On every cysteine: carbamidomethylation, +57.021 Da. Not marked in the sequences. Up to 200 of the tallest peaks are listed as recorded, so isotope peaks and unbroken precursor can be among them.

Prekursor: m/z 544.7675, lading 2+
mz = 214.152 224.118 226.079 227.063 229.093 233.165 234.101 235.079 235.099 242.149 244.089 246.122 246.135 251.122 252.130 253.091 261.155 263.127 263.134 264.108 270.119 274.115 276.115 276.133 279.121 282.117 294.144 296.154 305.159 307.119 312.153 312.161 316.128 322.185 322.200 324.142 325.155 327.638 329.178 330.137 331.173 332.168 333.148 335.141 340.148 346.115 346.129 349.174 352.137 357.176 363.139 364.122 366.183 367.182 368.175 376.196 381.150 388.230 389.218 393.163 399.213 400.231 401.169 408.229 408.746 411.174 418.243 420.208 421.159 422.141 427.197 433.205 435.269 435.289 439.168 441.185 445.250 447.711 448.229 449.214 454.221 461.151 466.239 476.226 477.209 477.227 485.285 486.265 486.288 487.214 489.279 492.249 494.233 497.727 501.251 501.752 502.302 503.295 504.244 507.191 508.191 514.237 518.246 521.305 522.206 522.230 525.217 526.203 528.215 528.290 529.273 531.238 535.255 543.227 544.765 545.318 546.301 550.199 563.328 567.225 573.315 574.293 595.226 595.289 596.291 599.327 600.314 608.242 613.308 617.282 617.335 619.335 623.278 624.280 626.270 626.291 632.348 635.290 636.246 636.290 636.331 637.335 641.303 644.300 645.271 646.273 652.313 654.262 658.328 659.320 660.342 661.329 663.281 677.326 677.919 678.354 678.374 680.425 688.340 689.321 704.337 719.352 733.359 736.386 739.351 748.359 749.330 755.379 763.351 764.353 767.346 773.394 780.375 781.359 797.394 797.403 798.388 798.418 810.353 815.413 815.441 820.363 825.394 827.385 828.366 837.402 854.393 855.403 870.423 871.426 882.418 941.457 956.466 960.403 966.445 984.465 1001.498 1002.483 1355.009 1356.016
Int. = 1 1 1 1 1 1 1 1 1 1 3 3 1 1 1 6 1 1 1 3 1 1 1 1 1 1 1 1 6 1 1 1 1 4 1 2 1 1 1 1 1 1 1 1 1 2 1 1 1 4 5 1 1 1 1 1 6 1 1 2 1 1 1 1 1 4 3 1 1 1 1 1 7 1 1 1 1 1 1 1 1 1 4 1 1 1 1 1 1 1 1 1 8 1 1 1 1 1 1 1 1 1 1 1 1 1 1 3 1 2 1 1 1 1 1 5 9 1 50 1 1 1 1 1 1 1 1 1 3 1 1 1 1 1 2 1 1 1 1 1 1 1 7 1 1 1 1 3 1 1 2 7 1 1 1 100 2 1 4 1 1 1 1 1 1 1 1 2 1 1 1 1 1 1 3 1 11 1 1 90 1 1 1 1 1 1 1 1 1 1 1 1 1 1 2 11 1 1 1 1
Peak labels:
322.19 → y2
435.27 → y3
563.33 → y4
678.35 → y5
815.41 → y6
1001.50 → y7
501.25 → y7++
274.12 → b2
411.17 → b3
526.20 → b4
654.26 → b5
327.64 → b5++
767.35 → b6
305.16 → y2-NH3
418.24 → y3-NH3
545.32 → y4-H2O
660.34 → y5-H2O
661.33 → y5-NH3
797.40 → y6-H2O
798.39 → y6-NH3
984.47 → y7-NH3
492.25 → y7-H2O++
393.16 → b3-H2O
636.25 → b5-H2O
749.33 → b6-H2O
246.12 → a2
626.27 → a5
739.35 → a6
544.77 → parent++
214.15 → int. QL-CO
242.15 → int. QL
253.09 → int. HD
324.14 → int. WH
357.18 → int. DQL
381.15 → int. HDQ
389.22 → int. QLF
439.17 → int. WHD
494.23 → int. HDQL
504.24 → int. DQLF
567.23 → int. WHDQ
501.75 → y7++ 13C
Hits: {"SWHDQLFR": "99%"}
Modified residues: none
Chemical formula: C50H69N15O13
Monoisotopic mass: 1087.5199 Da
Share of listed intensity explained: 72%
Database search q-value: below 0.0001

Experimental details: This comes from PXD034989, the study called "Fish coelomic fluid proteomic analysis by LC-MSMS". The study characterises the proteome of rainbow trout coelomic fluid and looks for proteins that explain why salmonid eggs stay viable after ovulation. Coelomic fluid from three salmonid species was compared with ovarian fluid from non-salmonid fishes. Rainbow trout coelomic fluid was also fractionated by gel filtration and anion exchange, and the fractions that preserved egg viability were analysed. The protease used was trypsin. Acquired on timsTOF Pro.